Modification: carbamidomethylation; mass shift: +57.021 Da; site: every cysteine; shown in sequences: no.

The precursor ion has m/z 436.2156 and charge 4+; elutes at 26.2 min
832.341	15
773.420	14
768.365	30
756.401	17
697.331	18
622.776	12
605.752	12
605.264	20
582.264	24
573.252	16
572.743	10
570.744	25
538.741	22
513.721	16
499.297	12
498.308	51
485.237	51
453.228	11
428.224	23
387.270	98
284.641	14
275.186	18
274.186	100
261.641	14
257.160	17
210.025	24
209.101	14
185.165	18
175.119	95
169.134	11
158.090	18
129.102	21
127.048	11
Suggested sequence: GRVDGM(ox)EAHGNSQIVR
Est. probability: 0.99
Runners-up: none
Modified residues: oxidation on M6 | Molecular formula: C69H116N26O25S | Theoretical neutral mass: 1740.8326 Da | Taxon: Streptococcus pneumoniae
Peak annotations: 158.090 y1-NH3, 175.119 y1, 209.101 int(AH), 257.160 y2-NH3, 274.186 y2, 387.270 y3, 428.224 b4, 513.721 b10++, 570.744 b11++, 605.752 b12-NH3++, 756.401 y7-NH3, 768.365 b8-CH4SO, 773.420 y7

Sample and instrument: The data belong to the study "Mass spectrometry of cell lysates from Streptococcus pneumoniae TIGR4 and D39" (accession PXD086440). Species listed for the study: Streptococcus pneumoniae TIGR4 and Streptococcus pneumoniae D39. The digesting enzyme was trypsin. Tandem mass spectra were obtained on Q Exactive HF.